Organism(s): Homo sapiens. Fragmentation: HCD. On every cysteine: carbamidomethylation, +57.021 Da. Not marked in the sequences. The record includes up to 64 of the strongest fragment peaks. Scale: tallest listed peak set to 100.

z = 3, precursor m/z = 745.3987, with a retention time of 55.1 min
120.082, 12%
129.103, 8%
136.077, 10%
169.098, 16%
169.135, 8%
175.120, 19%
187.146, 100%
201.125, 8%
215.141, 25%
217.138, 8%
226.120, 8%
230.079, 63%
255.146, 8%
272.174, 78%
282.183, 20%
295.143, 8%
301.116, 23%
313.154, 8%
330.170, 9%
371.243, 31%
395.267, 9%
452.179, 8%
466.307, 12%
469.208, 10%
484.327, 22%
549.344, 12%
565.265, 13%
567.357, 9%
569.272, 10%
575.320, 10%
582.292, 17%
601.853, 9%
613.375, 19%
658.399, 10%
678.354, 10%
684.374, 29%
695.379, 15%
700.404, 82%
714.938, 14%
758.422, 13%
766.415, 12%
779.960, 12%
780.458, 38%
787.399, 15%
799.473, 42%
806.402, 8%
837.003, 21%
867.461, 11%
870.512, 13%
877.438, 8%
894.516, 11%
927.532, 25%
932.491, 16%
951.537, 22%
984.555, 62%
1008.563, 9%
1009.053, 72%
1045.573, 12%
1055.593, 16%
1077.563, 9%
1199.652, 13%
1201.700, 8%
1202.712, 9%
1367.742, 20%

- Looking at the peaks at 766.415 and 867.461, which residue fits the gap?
  A residue mass of 101.048, that of threonine (T), matches the observed gap of 101.046.

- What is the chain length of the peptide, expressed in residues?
  24 amino acid residues.

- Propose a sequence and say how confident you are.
  DNAPALLATPAGSAGGAVSELVPR (prob. 0.99)

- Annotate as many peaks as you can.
  m/z 175.120: y1
m/z 272.174: y2
m/z 371.243: y3
m/z 484.327: y4
m/z 613.375: y5
m/z 700.404: y6
m/z 799.473: y7
m/z 870.512: y8
m/z 927.532: y9
m/z 984.555: y10
m/z 1055.593: y11
m/z 1199.652: y13
m/z 1367.742: y15
m/z 684.374: y15^2
m/z 230.079: b2
m/z 301.116: b3
m/z 469.208: b5
m/z 582.292: b6
m/z 695.379: b7
m/z 766.415: b8
m/z 867.461: b9
m/z 255.146: y2-NH3
m/z 452.179: b5-NH3
m/z 565.265: b6-NH3
m/z 678.354: b7-NH3
m/z 169.098: internal AP
m/z 226.120: internal PAG
m/z 282.183: internal PAL
m/z 313.154: internal PAGS
m/z 330.170: internal SEL
m/z 395.267: internal PALL
m/z 466.307: internal PALLA
m/z 567.357: internal PALLAT

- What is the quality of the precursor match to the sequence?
  Computed m/z 745.3974, giving +1.8 ppm error.

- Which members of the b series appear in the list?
  b2, b3, b5, b6, b7, b8 and b9.

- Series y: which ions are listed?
  y1, y2, y3, y4, y5, y6, y7, y8, y9, y10, y11, y13 and y15.

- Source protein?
  Protocadherin alpha-12 (PCDHA12, Q9UN75), residues 560 to 583.